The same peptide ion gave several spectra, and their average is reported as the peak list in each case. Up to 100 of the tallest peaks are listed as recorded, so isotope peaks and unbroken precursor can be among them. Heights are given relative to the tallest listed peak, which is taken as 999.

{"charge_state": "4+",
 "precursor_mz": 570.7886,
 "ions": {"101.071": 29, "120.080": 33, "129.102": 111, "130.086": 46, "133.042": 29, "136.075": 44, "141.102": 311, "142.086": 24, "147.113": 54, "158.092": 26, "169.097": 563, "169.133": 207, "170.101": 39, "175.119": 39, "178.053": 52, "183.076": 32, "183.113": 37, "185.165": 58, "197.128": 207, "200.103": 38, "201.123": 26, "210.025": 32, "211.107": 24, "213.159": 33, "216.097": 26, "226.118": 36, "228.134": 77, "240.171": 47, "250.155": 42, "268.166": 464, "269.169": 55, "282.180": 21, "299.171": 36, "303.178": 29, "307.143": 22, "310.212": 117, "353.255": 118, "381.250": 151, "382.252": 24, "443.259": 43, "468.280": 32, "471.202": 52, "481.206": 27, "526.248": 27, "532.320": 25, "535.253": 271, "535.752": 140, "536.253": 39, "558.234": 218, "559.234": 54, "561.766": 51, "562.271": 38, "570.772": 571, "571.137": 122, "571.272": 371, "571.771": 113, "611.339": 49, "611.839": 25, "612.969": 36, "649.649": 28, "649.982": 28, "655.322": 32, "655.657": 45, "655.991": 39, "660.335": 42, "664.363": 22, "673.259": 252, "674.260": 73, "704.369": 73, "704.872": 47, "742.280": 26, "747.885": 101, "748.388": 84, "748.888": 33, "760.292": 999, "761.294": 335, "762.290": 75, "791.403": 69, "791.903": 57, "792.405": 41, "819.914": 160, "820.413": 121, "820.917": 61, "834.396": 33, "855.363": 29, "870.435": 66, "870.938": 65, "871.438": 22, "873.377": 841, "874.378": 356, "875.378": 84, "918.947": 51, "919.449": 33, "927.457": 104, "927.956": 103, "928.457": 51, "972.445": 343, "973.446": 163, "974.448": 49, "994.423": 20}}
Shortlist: {"INAQNTGSSGEYREQITKGAR": "high, 99%"}
Modified residues: none | Elemental formula: C93H154N32O35 | Monoisotopic mass: 2279.1254 Da | Matched intensity: 16% | Stretches of unproven order: I1-N2, G10-E11, Y12-I16, T17-K18, G19-A20
Peaks accounted for:
101.071: imm. Q
136.075: imm. Y
158.092: y1-NH3+
175.119: y1+
211.107: b2-NH3+
228.134: b2+
299.171: b3+
303.178: y3+
532.320: y5+
611.339: y10++
611.839: y10++ isotope
704.369: y12++
704.872: y12++ isotope
747.885: y13++
748.388: y13++ isotope
748.888: y13++ 2nd isotope
791.403: y14++
791.903: y14++ isotope
792.405: y14++ 2nd isotope
819.914: y15++
820.413: y15++ isotope
820.917: y15++ 2nd isotope
870.435: y16++
870.938: y16++ isotope
871.438: y16++ 2nd isotope
918.947: y17-NH3++
919.449: y17-NH3++ isotope
927.457: y17++
927.956: y17++ isotope
928.457: y17++ 2nd isotope

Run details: Taxonomy: Escherichia coli. Dissociation method: HCD.